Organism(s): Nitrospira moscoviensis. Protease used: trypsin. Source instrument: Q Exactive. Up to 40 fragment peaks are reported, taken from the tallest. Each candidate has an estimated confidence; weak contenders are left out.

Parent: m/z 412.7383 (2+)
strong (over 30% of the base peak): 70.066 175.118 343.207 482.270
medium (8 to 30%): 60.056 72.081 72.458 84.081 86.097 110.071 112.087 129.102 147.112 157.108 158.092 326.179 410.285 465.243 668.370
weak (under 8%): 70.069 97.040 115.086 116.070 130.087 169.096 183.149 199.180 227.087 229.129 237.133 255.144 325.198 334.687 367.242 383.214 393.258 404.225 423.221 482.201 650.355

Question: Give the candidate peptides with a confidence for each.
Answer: RPLDPAR
How sure: 98%
Alternative assignments: nothing close

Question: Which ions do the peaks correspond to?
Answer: y_1+ at 175.118 | y_3+ at 343.207 | y_6+ at 668.370 | y_6++ at 334.687 | b_3+ at 367.242 | b_4+ at 482.270 | b_6+ at 650.355 | y_1-H2O+ at 157.108 | y_1-NH3+ at 158.092 | y_2-NH3+ at 229.129 | y_3-H2O+ at 325.198 | y_3-NH3+ at 326.179 | b_2-NH3+ at 237.133 | b_4-NH3+ at 465.243 | prec-NH3++ at 404.225 | int(PA) at 169.096 | int(PLDP) at 423.221 | imm P at 70.066 | imm L/I at 86.097 | imm R-NH3 at 112.087